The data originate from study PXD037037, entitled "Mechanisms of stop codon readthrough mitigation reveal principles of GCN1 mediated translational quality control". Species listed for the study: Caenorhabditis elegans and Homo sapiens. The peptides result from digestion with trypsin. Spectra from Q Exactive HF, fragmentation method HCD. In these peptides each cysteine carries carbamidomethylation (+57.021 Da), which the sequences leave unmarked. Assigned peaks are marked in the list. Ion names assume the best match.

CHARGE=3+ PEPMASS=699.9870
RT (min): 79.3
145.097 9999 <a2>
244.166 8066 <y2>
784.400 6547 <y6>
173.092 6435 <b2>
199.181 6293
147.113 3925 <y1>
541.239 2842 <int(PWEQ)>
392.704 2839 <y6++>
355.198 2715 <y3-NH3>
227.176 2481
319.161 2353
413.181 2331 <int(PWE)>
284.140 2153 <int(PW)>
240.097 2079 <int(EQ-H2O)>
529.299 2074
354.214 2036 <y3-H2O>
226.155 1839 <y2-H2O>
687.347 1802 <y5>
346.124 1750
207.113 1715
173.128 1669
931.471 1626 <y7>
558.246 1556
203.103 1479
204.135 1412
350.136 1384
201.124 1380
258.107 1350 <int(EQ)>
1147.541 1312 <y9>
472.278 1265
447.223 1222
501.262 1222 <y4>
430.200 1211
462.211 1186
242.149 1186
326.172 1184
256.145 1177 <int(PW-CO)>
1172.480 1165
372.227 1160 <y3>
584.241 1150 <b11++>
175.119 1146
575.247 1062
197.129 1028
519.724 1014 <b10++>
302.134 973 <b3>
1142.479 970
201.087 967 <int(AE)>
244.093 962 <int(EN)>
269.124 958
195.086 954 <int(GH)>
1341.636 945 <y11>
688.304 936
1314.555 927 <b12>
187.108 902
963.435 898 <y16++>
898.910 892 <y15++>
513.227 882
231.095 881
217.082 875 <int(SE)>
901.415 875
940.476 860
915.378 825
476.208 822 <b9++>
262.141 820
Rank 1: TAENGHFGHSEFPWEQPK
Reliability: very high, 99%
PTMs: none; Formula: C95H128N26O29; Calculated mass: 2096.9341 Da; Share of listed intensity explained: 62%; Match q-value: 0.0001; Protein match: Probable S-adenosylmethionine synthase 1 (sams-1, O17680); Organism: Caenorhabditis elegans; Measured neutral mass: 2096.939 Da; Order taken from the database: T1-A2, N4-F7, G8-H9